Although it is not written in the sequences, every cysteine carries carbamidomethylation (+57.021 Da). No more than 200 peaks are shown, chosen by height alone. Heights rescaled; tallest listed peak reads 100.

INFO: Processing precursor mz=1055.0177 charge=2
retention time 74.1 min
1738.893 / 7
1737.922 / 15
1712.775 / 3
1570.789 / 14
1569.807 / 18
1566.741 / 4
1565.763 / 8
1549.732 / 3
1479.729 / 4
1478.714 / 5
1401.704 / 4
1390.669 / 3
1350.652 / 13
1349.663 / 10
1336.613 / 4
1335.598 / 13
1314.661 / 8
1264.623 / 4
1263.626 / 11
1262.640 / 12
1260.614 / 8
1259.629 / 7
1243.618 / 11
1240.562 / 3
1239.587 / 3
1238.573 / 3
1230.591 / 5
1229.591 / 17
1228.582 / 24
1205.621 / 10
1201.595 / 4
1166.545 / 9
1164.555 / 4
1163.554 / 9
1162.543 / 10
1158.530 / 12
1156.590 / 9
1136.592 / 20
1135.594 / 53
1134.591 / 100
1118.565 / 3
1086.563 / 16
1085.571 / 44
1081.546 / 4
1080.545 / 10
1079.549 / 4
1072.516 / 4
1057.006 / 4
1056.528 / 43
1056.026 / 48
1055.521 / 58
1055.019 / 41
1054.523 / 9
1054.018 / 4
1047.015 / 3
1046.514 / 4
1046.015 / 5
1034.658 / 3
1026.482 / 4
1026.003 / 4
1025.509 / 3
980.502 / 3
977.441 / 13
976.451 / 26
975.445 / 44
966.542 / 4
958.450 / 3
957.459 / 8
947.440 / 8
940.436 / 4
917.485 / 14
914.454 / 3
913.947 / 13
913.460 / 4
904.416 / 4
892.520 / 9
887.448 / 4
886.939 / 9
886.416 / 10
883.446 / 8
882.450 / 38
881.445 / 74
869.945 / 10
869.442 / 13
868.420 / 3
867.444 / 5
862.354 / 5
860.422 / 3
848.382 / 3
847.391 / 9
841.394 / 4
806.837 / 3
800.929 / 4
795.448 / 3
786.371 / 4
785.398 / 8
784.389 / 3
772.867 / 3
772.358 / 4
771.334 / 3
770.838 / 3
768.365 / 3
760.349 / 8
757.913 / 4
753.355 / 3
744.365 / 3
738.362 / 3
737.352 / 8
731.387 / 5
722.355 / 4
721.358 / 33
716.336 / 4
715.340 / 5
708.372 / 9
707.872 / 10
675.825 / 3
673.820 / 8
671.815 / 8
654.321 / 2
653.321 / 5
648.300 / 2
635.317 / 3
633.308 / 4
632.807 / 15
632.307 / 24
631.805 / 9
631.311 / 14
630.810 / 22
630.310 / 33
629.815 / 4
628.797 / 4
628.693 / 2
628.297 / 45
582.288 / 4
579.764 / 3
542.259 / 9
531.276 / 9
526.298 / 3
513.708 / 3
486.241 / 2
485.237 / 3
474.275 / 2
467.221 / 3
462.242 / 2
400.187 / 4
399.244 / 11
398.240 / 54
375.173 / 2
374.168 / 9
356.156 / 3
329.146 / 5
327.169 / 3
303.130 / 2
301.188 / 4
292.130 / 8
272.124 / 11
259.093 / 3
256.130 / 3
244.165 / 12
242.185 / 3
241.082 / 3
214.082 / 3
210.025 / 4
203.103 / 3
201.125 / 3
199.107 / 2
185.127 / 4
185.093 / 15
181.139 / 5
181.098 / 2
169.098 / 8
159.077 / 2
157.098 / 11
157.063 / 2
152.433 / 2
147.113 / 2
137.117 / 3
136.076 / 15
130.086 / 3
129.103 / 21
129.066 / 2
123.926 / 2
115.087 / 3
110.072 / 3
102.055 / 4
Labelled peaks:
y1 +K	147.113
y2 +P	244.165
y3 +G	301.188
y4 +P	398.240
y6 +GA	526.298
y9 +SGN	784.389
y10 +P	881.445
y11 +V	980.502
y13 +PG	1134.591
y14 +A	1205.621
y15 +G	1262.640
y16 +S	1349.663
y17 +E	1478.714
b2 +IK	242.185
b6	760.349
b7 +S	847.391
b8 +G	904.416
b9 +A	975.445
b10 +P	1072.516
b12 +GV	1228.582
y1-H2O	129.103
y1-NH3	130.086
b4-NH3	485.237
b16-NH3	1566.741
precursor-H2O 2+	1046.015
precursor 2+	1055.019
int(PSGN)	356.156
Imm-E	102.055
y4 isotope	399.244
y10 isotope	882.450
y10 2nd isotope	883.446
b9 isotope	976.451
precursor-H2O 2+ isotope	1046.514
precursor-H2O 2+ 2nd isotope	1047.015
precursor 2+ isotope	1055.521
precursor 2+ 2nd isotope	1056.026
precursor 2+ 3rd isotope	1056.528
y13 isotope	1135.594
y13 2nd isotope	1136.592
b12 isotope	1229.591
b12 2nd isotope	1230.591
y17 isotope	1479.729
Candidate peptides: {"IKMEEESGAPGVPSGNGAPGPK": "99%"}
Chemical formula: C89H145N25O32S; Calculated mass: 2108.0208 Da; Share of listed intensity explained: 45%; Bonds covered: 15 of 21; Source protein: Heterogeneous nuclear ribonucleoprotein M (HNRNPM, P52272); Protein's organism: Homo sapiens; Measured neutral mass: 2108.021 Da

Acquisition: The sample was taken from Homo sapiens. Sample details: material: cultured cells; method: SILAC triplex (light, medium, heavy), Q Exactive HCD DDA; mixed cell types: embryonic stem cells, embryonic stem cell-derived MSC, bone marrow-derived MSC; extract: nuclear protein fraction; fraction: 2. Fragment ions were generated by HCD.